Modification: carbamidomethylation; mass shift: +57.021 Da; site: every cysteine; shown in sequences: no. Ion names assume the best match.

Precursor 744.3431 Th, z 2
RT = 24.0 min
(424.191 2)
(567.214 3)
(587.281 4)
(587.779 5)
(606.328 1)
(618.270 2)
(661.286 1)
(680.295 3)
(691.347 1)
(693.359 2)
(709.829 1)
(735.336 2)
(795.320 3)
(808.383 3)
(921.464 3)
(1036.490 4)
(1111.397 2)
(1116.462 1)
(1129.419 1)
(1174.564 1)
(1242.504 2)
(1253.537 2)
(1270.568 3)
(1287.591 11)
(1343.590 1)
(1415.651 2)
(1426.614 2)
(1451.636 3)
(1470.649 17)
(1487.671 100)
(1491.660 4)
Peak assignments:
* 1487.671 = prec
* 1287.591 = y11
* 587.779 = y10^2 iso1
* 1036.490 = y9
* 587.281 = y10^2
* 795.320 = b7
* 808.383 = y7
* 567.214 = b5
* 680.295 = b6
* 1270.568 = y11-NH3
* 921.464 = y8
* 693.359 = y6
* 1242.504 = b11
* 1111.397 = b10-H2O
* 735.336 = prec-H2O^2
* 1129.419 = b10
* 606.328 = y5
Best match: AENHDLDSCSLVK
P(correct): 0.99
Modifications: only the fixed ones
Theoretical neutral mass: 1486.6722 Da
Explained intensity: 79%
Cleavages seen: 9 of 12
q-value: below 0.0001

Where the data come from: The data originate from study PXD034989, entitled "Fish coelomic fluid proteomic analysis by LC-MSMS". Digested with trypsin. These spectra were measured on timsTOF Pro.